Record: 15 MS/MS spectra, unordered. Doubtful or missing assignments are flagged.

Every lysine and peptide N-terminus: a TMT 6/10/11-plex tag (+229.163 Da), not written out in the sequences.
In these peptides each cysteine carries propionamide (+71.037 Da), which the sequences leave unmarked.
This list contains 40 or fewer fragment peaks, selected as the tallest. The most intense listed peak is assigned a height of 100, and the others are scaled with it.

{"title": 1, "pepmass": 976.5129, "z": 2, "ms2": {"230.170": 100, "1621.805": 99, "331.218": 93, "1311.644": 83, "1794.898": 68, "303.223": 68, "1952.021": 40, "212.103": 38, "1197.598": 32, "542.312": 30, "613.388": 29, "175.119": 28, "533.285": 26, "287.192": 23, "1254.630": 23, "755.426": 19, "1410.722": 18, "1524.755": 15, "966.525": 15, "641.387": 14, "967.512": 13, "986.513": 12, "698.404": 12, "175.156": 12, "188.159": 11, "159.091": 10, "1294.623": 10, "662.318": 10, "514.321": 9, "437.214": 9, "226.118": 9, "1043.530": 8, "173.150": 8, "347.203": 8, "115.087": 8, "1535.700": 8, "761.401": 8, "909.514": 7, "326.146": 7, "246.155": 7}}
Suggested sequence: TPNVGGPGGPQVEWTAR
Posterior probability: 99%
Fragment ions: 230.170 = cleaved tag, 1621.805 = y16, 331.218 = b1, 1311.644 = y13, 303.223 = a1, 1952.021 = parent, 212.103 = PN internal, 1197.598 = y11, 542.312 = b3, 613.388 = a4, 175.119 = y1, 533.285 = y4, 1254.630 = y12, 755.426 = b6, 1410.722 = y14, 1524.755 = y15, 966.525 = b9, 641.387 = b4, 967.512 = parent-H2O^2, 986.513 = y8, 698.404 = b5, 159.091 = immonium W, 1294.623 = y13-NH3, 662.318 = y5, 514.321 = a3, 437.214 = PGGPQ internal, 226.118 = PQ internal, 1043.530 = y9, 347.203 = y3, 761.401 = y6, 909.514 = b8, 246.155 = y2

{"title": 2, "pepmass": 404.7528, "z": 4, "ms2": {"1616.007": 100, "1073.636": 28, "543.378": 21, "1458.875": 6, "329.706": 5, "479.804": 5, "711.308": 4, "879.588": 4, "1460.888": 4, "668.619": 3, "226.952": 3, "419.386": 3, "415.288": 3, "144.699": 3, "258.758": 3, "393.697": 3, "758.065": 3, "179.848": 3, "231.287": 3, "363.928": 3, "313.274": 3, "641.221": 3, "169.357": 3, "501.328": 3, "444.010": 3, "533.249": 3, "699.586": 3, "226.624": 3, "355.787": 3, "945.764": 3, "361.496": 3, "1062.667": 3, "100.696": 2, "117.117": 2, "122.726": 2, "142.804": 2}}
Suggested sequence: KELEDLVRR
Posterior probability: 90%
Fragment ions: 1616.007 = parent, 1073.636 = b5, 543.378 = y4, 329.706 = y5^2, 479.804 = b4^2, 415.288 = b3^2

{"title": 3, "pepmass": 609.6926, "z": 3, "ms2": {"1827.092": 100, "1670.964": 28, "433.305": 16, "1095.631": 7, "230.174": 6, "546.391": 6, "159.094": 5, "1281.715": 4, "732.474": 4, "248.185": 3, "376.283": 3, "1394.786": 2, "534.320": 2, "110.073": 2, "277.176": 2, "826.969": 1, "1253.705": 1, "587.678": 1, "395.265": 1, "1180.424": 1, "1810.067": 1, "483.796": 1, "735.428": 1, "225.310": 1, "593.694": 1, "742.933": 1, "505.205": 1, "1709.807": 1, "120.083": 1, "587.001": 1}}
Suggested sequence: QRPGQGLEWIGK
Posterior probability: 90%
Fragment ions: 1827.092 = parent, 433.305 = y2, 1095.631 = b8, 230.174 = cleaved tag, 546.391 = y3, 159.094 = immonium W, 1281.715 = b9, 732.474 = y4, 376.283 = y1, 483.796 = b7^2

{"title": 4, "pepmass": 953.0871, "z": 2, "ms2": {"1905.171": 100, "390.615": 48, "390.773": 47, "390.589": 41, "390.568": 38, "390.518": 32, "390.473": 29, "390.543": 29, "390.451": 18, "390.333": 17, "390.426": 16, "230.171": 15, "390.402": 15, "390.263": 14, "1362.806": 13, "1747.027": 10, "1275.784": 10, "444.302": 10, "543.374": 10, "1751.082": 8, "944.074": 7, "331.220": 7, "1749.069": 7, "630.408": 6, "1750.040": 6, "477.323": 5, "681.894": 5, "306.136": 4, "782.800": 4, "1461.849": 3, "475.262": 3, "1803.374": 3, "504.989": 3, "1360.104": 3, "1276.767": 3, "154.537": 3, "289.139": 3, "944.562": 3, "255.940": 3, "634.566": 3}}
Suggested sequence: TLVSPNKTETK
Posterior probability: 90%
Fragment ions: 1905.171 = parent, 230.171 = cleaved tag, 1362.806 = y8, 1275.784 = y7, 444.302 = b2, 543.374 = b3, 944.074 = parent-H2O^2, 331.220 = b1, 630.408 = b4, 477.323 = y2, 681.894 = y8^2, 1461.849 = y9, 944.562 = parent-NH3^2

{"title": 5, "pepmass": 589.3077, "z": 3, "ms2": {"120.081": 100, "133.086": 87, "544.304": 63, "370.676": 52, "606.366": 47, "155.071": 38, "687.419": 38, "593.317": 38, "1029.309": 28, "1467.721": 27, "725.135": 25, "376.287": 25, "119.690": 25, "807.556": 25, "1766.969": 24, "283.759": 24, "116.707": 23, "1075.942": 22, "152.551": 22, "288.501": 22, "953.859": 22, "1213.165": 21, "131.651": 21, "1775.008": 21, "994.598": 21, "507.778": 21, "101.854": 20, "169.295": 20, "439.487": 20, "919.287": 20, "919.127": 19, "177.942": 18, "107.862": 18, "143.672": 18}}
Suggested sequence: SFEM(+15.99)SSFVETK
Posterior probability: 60%
Fragment ions: 120.081 = immonium F, 606.366 = y3, 687.419 = y4-H2O, 593.317 = b3

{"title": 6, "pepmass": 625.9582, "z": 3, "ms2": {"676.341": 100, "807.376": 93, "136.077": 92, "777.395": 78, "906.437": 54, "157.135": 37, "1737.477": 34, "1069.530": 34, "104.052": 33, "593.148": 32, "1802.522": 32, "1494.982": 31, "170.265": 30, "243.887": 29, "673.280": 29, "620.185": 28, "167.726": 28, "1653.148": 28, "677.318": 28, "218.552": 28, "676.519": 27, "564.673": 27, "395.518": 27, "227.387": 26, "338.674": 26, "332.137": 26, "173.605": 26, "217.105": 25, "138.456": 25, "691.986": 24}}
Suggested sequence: SCQGMYETMEQLR
Posterior probability: 90%
Fragment ions: 676.341 = b4, 807.376 = b5, 136.077 = immonium Y, 777.395 = y6, 906.437 = y7, 104.052 = immonium M, 338.674 = y5^2

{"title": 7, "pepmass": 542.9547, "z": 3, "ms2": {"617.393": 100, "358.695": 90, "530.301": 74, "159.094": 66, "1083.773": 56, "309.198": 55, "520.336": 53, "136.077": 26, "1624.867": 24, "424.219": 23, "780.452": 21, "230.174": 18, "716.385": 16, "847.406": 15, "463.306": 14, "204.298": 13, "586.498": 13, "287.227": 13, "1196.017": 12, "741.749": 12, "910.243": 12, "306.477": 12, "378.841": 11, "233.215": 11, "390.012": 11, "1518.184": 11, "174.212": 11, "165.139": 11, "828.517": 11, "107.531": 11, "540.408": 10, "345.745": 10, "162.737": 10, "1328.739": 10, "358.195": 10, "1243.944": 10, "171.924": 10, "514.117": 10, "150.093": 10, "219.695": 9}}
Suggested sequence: YHWMYPGSK
Posterior probability: 99%
Fragment ions: 617.393 = y4, 358.695 = b3^2, 530.301 = b2, 159.094 = immonium W, 309.198 = y4^2, 520.336 = y3, 136.077 = immonium Y, 424.219 = b4^2, 780.452 = y5, 230.174 = cleaved tag, 716.385 = b3, 847.406 = b4, 463.306 = y2

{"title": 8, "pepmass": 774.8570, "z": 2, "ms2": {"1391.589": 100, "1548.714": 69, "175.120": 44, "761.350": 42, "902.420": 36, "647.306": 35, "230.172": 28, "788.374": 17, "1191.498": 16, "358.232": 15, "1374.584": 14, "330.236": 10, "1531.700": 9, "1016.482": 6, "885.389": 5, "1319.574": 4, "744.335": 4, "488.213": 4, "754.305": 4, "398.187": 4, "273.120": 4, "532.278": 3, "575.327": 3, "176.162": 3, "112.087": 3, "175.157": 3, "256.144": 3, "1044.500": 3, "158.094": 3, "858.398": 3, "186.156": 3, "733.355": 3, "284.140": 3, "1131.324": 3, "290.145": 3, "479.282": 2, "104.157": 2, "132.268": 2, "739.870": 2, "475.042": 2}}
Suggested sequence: QCDNPWNTDR
Posterior probability: 99%
Fragment ions: 1548.714 = parent, 175.120 = y1, 761.350 = b4, 902.420 = y7, 647.306 = b3, 230.172 = cleaved tag, 788.374 = y6, 1191.498 = y9, 358.232 = b1, 330.236 = a1, 885.389 = y7-NH3, 488.213 = y4-NH3, 398.187 = NPW internal, 273.120 = y2-NH3, 532.278 = b2, 112.087 = immonium R-NH3, 256.144 = PW-CO internal, 158.094 = y1-NH3, 858.398 = b5, 733.355 = a4, 284.140 = PW internal, 290.145 = y2

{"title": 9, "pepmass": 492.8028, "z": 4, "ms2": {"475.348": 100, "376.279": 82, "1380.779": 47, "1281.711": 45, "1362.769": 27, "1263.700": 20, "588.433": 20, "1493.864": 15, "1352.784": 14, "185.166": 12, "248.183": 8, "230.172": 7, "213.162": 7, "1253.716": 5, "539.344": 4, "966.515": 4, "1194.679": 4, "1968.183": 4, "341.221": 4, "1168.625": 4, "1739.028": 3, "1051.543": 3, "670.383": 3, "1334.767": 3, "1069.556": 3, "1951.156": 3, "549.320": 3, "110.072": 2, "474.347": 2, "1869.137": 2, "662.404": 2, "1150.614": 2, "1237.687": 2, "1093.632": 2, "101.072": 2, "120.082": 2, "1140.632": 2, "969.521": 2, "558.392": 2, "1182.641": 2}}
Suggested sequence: VLQAHISDTSVIVK
Posterior probability: 90%
Fragment ions: 475.348 = y2, 376.279 = y1, 1380.779 = b11, 1281.711 = b10, 1362.769 = b11-H2O, 1263.700 = b10-H2O, 588.433 = y3, 1493.864 = b12, 1352.784 = a11, 185.166 = VI-CO internal, 230.172 = cleaved tag, 213.162 = VI internal, 1253.716 = a10, 1194.679 = b9, 110.072 = immonium H, 1093.632 = b8, 101.072 = immonium Q

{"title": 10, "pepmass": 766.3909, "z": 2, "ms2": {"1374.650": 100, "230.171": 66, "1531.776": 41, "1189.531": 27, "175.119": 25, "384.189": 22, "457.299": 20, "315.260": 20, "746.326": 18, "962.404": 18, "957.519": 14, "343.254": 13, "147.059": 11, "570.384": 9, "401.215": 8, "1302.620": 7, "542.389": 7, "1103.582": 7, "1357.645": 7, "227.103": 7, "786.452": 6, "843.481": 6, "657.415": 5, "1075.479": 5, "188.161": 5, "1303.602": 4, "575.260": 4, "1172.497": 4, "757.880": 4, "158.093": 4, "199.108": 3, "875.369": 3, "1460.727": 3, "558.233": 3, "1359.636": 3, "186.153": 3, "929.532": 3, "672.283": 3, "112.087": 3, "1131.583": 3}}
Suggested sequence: INISEGNCPER
Posterior probability: 99%
Fragment ions: 230.171 = cleaved tag, 1531.776 = parent, 1189.531 = y10, 175.119 = y1, 384.189 = y3-NH3, 457.299 = b2, 315.260 = a1, 746.326 = y6, 962.404 = y8, 957.519 = b7, 343.254 = b1, 570.384 = b3, 401.215 = y3, 542.389 = a3, 227.103 = PE internal, 786.452 = b5, 843.481 = b6, 657.415 = b4, 1075.479 = y9, 575.260 = y4, 1172.497 = y10-NH3, 757.880 = parent-NH3^2, 158.093 = y1-NH3, 199.108 = PE-CO internal, 875.369 = y7, 558.233 = y4-NH3, 929.532 = a7, 672.283 = y5-NH3, 112.087 = immonium R-NH3, 1131.583 = b8

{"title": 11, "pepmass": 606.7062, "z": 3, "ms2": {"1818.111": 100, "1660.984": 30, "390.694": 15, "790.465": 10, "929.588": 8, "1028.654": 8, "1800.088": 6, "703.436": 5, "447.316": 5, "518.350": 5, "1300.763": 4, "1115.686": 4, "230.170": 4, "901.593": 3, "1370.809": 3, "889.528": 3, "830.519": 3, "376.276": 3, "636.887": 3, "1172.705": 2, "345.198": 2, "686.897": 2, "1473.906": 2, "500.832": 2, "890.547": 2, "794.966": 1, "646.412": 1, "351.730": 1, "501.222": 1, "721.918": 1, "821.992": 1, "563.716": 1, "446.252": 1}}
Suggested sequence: DKQVVSGQAAK
Posterior probability: 99%
Fragment ions: 1818.111 = parent, 790.465 = y6, 929.588 = b4, 1028.654 = b5, 703.436 = y5, 447.316 = y2, 518.350 = y3, 1300.763 = b8, 1115.686 = b6, 230.170 = cleaved tag, 901.593 = a4, 889.528 = y7, 830.519 = b3, 376.276 = y1, 1172.705 = b7, 345.198 = b1, 1473.906 = y10, 646.412 = y4, 351.730 = b2^2, 721.918 = b10^2

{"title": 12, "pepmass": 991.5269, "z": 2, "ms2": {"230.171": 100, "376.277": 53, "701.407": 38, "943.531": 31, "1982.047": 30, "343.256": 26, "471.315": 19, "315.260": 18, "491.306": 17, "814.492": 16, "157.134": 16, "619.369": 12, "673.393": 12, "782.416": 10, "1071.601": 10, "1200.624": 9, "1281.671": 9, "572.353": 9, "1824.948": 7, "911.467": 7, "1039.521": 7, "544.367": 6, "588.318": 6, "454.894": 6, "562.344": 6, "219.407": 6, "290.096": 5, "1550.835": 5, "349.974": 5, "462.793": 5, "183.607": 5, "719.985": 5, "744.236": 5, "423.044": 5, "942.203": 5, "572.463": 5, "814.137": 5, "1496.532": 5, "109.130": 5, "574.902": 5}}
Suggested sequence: LQTELEQEYQDK
Posterior probability: 99%
Fragment ions: 230.171 = cleaved tag, 376.277 = y1, 701.407 = b4, 943.531 = b6, 1982.047 = parent, 343.256 = b1, 471.315 = b2, 315.260 = a1, 491.306 = y2, 814.492 = b5, 619.369 = y3, 782.416 = y4, 1071.601 = b7, 1200.624 = b8, 1281.671 = y8, 572.353 = b3, 911.467 = y5, 1039.521 = y6, 544.367 = a3

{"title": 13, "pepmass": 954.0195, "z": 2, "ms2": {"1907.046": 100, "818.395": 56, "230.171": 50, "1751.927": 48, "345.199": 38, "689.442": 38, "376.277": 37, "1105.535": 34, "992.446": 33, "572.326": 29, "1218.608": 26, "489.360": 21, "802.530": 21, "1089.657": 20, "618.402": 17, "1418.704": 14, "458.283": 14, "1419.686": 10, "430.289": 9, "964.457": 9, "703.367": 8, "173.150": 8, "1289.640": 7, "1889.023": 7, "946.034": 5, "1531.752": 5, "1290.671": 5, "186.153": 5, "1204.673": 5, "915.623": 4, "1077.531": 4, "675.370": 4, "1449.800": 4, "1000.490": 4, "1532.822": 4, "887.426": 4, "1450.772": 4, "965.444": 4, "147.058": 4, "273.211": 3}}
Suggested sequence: DLNMDCIIAEIK
Posterior probability: 99%
Fragment ions: 1907.046 = parent, 818.395 = b5, 230.171 = cleaved tag, 345.199 = b1, 689.442 = y4, 376.277 = y1, 1105.535 = b7, 992.446 = b6, 572.326 = b3, 1218.608 = b8, 489.360 = y2, 802.530 = y5, 1089.657 = y7, 618.402 = y3, 1418.704 = b10, 458.283 = b2, 430.289 = a2, 703.367 = b4, 1289.640 = b9, 1531.752 = b11, 1204.673 = y8, 915.623 = y6, 1077.531 = a7, 675.370 = a4

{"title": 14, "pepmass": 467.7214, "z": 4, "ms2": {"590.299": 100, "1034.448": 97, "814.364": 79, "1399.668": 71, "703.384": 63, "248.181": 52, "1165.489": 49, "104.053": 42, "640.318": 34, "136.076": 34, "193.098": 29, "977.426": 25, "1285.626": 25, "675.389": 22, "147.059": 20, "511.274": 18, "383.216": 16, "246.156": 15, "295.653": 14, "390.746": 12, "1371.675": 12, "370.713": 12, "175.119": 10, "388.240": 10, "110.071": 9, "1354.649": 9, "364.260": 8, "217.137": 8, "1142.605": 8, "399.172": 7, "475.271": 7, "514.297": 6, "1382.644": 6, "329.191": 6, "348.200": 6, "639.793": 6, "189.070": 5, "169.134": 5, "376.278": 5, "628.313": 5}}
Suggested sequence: ASSDLMGYCEQHAR
Posterior probability: 99%
Fragment ions: 590.299 = b4, 1034.448 = y8, 814.364 = y6, 703.384 = b5, 1165.489 = y9, 104.053 = immonium M, 640.318 = y5, 136.076 = immonium Y, 977.426 = y7, 675.389 = a5, 511.274 = y4, 383.216 = y3, 246.156 = y2, 175.119 = y1, 388.240 = b2, 110.071 = immonium H, 399.172 = y6-NH3^2, 475.271 = b3, 639.793 = y10^2, 189.070 = MG internal

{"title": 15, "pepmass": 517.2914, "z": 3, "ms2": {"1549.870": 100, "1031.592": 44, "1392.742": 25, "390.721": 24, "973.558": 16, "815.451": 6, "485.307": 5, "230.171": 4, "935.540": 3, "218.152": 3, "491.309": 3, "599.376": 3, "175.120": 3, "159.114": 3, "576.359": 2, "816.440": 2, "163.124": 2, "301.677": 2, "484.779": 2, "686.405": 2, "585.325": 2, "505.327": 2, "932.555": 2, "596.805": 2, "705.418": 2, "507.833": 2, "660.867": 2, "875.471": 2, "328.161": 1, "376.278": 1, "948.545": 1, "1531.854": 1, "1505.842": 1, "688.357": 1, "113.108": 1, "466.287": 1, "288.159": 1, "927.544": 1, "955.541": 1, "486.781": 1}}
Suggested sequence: ESRPSSTAEK
Posterior probability: 90%
Fragment ions: 230.171 = cleaved tag, 576.359 = y3, 301.677 = b3^2, 585.325 = b3-NH3, 505.327 = y2, 376.278 = y1

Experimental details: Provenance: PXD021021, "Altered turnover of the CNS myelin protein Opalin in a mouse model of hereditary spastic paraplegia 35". The biological material was derived from Mus musculus. Digested with trypsin. Run on LTQ Orbitrap Velos. Fragment m/z values are singly charged equivalents where a charge could be assigned, and as recorded otherwise.